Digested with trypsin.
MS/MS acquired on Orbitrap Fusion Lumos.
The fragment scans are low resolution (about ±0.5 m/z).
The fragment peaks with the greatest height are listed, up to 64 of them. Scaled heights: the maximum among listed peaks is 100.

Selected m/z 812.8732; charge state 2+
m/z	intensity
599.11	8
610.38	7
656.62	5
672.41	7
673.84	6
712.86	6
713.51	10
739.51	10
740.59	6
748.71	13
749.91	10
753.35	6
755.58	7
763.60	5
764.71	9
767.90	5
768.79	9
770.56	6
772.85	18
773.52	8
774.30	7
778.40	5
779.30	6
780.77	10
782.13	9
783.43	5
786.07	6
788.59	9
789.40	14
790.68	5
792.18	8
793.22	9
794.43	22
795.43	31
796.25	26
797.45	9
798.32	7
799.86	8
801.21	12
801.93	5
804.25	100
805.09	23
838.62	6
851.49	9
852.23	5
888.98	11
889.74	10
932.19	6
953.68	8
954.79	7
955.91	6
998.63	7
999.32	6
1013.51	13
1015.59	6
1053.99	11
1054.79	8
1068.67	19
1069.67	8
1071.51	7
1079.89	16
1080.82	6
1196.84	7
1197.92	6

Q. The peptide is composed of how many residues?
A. A total of 14 residues.

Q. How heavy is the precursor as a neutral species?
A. A neutral mass of 1623.732 Da follows from (m/z − 1.00728) × 2.

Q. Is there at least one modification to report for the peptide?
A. Negative.

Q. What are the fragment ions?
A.
parent-H2O++: 804.25
y9+: 1068.67
y6+ or y13-H2O++: 739.51
y9+ isotope: 1069.67
y5+: 610.38
b6+: 672.41
b9+: 1015.59

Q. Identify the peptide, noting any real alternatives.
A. EALDKDDVEYNGEK
Conf.: firm, 99%
Lower-ranked matches: nothing close

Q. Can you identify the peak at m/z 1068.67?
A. m/z 1068.67 = y9+; the last 9 residues (DDVEYNGEK), charge 1+.